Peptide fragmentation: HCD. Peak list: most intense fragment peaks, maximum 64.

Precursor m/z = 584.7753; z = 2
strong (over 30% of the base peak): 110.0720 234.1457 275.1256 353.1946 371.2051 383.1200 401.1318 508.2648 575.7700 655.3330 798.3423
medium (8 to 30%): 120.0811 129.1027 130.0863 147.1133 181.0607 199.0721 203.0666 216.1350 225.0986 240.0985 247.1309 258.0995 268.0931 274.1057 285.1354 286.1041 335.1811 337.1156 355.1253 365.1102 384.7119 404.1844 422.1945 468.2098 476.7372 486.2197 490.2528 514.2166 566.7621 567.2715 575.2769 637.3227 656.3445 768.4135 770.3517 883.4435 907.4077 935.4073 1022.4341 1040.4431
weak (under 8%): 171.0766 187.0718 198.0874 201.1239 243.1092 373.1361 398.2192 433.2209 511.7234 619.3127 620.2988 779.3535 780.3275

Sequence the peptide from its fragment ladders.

The precursor's neutral mass is 1167.536 Da, given m/z 584.7753 and charge 2+.

y ladder, starting at 19.018 for water plus a proton, read from the C-terminus:
y1 147.1133: +128.0955 = K
y2 234.1457: +87.0324 = S
y3 371.2051: +137.0594 = H
y4 508.2648: +137.0597 = H
y5 655.3330: +147.0682 = F
y6 768.4135: +113.0805 = L/I
y7 883.4435: +115.0300 = D
Going from the last y ion to the whole peptide (MH+): 285.10 = an unassigned stretch

Beginning at a proton (1.007), read the b ions from the N-terminus:
b 199.0721: +198.0648 = an unassigned stretch
b 286.1041: +87.0320 = S
b 401.1318: +115.0277 = D
b 514.2166: +113.0848 = L/I
b 798.3423: +284.1257 = a mass that would fit F + H
b 935.4073: +137.0650 = H
b 1022.4341: +87.0268 = S
Taking water and the last b ion from MH+ leaves 128.10 = K

The steps fix <198.0648>SDLFHHSK, where a mass stands for residues that they leave open. L = Leu or Ile.

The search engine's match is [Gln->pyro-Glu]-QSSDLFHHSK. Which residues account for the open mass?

[Gln->pyro-Glu]-QS weighs 198.064, for the gap of 198.0648.
Calculated mass 1167.531 Da; observed 1167.536 Da.

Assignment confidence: 99%
Fragment matches:
y1 +K: 147.1133
y2 +S: 234.1457
y3 +H: 371.2051
y4 +H: 508.2648
y5 +F: 655.3330
y6 +L: 768.4135
y6^2+: 384.7119
y7 +D: 883.4435
b2 +[Gln->pyro-Glu]-QS: 199.0721
b3 +S: 286.1041
b4 +D: 401.1318
b5 +L: 514.2166
b7 +FH: 798.3423
b8 +H: 935.4073
b8^2+: 468.2098
b9 +S: 1022.4341
b9^2+: 511.7234
y1-H2O: 129.1027
y1-NH3: 130.0863
y2-H2O: 216.1350
y3-H2O: 353.1946
y4-H2O: 490.2528
y5-H2O: 637.3227
y7-H2O^2+: 433.2209
y8-H2O^2+: 476.7372
b2-H2O: 181.0607
b3-H2O: 268.0931
b4-H2O: 383.1200
b7-H2O: 780.3275
a2: 171.0766
a4: 373.1361
a5: 486.2197
a7: 770.3517
a8: 907.4077
p-H2O^2+: 575.7700
int. SD: 203.0666
int. HS: 225.0986
int. HH-CO: 247.1309
int. HH: 275.1256
int. FH: 285.1354
int. LFH: 398.2192
int. FHH: 422.1945
Imm-H: 110.0720
Imm-F: 120.0811